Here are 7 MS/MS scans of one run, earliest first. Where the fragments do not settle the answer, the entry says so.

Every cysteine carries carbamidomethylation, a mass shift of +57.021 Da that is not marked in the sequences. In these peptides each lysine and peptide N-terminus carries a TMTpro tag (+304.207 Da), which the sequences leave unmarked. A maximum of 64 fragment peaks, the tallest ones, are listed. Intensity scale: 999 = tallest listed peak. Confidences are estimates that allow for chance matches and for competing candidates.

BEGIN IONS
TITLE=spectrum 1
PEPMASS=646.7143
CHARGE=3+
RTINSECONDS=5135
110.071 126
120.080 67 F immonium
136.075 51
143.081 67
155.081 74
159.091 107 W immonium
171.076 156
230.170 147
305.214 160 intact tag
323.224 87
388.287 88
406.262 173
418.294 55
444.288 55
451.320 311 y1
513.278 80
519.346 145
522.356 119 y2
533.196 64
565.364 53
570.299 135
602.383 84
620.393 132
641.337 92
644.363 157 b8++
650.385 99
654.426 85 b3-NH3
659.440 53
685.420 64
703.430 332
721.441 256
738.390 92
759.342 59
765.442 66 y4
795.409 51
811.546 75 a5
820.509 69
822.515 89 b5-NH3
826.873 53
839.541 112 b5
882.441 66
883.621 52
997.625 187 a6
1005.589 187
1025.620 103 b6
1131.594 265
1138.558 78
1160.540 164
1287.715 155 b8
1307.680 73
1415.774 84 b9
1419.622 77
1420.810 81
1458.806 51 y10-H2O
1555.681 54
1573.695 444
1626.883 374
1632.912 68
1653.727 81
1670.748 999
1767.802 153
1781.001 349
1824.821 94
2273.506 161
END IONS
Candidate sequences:
1. RPLPAWFDQAK as its M+1 isotope (0.99)
Chemical formula: C79[13C]14H143N19[15N]4O21
Theoretical neutral mass: 1936.1180 Da
Matched intensity: 22%

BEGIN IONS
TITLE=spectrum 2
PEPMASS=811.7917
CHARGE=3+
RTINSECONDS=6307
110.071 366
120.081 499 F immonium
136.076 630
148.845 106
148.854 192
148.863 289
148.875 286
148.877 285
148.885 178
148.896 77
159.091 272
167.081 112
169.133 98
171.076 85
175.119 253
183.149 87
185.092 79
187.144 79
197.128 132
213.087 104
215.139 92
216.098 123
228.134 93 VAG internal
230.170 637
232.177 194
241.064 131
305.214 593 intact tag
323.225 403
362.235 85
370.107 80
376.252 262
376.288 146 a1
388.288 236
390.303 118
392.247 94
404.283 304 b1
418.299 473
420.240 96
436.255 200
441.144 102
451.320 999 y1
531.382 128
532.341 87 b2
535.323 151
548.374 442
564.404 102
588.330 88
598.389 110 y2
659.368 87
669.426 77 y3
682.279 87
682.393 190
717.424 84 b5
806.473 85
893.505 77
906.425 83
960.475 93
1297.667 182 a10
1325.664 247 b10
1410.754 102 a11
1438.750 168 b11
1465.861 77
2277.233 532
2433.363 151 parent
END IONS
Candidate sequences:
1. VQGGALEESQLVAGVAFK plus a sodium ion in place of a proton (+21.982 Da), site not determined (0.40)

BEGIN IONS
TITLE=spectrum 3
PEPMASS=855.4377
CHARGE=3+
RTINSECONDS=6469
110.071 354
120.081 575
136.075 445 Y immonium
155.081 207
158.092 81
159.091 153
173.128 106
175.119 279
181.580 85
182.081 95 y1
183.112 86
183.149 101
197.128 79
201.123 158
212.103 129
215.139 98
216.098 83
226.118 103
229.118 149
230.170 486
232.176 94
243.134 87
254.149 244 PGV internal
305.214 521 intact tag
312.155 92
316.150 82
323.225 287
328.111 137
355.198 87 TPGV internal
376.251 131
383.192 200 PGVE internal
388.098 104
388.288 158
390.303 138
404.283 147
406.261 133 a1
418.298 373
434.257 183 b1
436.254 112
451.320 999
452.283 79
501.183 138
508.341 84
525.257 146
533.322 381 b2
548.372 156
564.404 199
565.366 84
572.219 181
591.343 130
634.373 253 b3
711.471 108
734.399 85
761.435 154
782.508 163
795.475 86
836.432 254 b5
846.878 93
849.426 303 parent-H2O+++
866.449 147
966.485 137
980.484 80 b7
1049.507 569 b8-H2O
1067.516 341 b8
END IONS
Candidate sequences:
1. EVTSDSGSIVVSGLTPGVEYTY (0.70)

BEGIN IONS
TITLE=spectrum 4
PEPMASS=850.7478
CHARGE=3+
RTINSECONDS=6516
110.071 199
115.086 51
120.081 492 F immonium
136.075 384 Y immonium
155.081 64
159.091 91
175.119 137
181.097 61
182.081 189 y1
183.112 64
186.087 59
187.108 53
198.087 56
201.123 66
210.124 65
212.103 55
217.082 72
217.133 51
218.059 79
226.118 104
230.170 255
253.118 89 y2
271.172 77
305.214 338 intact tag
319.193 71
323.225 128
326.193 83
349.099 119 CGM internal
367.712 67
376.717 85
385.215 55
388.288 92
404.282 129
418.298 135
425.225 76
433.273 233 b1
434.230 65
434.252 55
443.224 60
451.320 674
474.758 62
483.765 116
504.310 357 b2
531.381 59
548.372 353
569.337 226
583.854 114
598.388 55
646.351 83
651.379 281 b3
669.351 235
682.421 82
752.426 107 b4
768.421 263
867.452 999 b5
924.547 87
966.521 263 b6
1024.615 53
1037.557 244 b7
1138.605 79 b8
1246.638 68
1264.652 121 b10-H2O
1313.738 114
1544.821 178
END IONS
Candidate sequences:
1. QAFTDVATGSLGQGLGAACGMAY (0.90)
Chemical formula: C103[13C]7H173N27[15N]2O36S2
Theoretical neutral mass: 2549.2215 Da
Precursor mass error: +0.0 ppm
Matched intensity: 43%

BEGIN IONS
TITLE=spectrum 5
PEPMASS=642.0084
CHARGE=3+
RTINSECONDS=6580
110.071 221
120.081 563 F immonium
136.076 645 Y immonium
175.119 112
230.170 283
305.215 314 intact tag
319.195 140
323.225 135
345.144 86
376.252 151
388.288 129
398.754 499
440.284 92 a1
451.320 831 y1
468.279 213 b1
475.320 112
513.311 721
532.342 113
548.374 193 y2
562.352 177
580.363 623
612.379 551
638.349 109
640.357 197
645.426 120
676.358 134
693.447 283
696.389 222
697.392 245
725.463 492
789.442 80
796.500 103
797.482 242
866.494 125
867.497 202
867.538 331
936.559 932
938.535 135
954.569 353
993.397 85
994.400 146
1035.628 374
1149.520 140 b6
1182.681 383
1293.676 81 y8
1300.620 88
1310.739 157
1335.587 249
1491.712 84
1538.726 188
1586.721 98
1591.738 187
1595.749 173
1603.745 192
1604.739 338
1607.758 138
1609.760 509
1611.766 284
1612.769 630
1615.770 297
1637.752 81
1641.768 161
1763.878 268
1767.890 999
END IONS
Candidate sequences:
1. YYSFFDLNPK with a sodium ion in place of a proton (+21.982 Da) (unlocalised) (0.50)

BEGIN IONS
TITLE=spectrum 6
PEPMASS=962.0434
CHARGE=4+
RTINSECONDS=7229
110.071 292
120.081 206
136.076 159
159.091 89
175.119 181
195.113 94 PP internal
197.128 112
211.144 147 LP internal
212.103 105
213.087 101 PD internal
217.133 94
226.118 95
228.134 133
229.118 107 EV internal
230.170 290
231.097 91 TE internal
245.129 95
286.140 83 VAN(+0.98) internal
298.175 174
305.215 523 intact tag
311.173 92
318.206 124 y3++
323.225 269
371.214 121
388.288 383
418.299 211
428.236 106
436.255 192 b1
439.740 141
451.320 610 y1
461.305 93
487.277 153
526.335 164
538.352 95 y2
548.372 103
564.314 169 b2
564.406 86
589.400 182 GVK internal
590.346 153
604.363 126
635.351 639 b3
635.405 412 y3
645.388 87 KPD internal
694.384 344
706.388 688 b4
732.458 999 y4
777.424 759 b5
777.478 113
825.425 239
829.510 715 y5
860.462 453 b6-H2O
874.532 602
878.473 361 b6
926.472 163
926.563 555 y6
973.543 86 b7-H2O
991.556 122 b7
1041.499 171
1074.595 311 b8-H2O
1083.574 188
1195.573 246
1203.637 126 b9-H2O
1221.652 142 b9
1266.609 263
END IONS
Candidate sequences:
1. MQAAATLTEVAN(+0.98)GIESLGVKPDLPPPPSK (0.90)
Chemical formula: C153[13C]21H289N35[15N]6O52S
Theoretical neutral mass: 3844.1478 Da
Precursor mass error: -0.8 ppm
Matched intensity: 58%

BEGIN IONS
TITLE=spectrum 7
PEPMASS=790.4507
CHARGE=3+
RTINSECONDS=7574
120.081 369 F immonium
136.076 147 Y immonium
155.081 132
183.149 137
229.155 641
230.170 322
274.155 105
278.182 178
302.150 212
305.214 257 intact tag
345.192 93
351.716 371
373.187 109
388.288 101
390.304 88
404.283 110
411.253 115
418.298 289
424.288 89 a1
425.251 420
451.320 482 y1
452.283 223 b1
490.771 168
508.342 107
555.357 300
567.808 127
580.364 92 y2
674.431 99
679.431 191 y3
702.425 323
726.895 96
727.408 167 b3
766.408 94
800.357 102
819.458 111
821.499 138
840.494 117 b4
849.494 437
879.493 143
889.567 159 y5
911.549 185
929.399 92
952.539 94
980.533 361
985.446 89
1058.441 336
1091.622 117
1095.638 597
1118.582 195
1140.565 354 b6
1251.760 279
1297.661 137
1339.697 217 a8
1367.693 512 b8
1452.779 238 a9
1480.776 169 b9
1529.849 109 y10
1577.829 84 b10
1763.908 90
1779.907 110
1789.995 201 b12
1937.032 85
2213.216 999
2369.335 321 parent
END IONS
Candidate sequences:
1. FQFLYDVQLPIVEK + a sodium ion in place of a proton (+21.982 Da) (site open) (0.90)

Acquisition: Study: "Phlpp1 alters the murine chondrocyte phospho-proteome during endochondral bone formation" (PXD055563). Biological source: Mus musculus. Sample details: material: chondrocytes; extract: total protein (unenriched); fraction: 07. Digestion: trypsin. Mass spectrometer used: Orbitrap Fusion Lumos.